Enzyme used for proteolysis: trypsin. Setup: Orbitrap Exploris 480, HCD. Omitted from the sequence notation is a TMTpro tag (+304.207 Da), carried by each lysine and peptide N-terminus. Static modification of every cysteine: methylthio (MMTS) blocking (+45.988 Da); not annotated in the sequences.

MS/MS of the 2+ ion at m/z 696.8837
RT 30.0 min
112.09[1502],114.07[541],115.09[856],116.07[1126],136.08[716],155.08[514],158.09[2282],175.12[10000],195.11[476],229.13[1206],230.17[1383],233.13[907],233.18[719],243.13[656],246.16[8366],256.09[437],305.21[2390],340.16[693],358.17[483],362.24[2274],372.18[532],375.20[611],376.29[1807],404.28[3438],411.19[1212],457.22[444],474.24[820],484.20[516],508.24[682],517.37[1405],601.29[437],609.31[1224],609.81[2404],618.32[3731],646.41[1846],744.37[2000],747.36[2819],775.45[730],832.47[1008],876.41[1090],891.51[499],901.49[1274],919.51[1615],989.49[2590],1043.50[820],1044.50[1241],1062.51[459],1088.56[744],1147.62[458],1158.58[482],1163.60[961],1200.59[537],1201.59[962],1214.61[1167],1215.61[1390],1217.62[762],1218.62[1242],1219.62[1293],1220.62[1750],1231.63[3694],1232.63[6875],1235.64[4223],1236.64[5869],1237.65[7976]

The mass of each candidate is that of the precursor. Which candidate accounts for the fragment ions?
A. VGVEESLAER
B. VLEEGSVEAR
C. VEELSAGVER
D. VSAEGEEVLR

Result: B, VLEEGSVEAR. Number of matched b and y ions: 4 for A, 14 for B, 5 for C and 3 for D.

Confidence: near certain
Ions assigned: Imm-R-NH3 at 112.09; y1-NH3 at 158.09; y1 at 175.12; y2-NH3 at 229.13; int LE at 243.13; y2 at 246.16; cleaved tag at 305.21; y3-NH3 at 358.17; int LEE at 372.18; y3 at 375.20; a1 at 376.29; b1 at 404.28; b2 at 517.37; y6-NH3 at 601.29; y6 at 618.32; b3 at 646.41; y7 at 747.36; b4 at 775.45; b5 at 832.47; y8 at 876.41; a6 at 891.51; b6-H2O at 901.49; b6 at 919.51; y9 at 989.49; b8 at 1147.62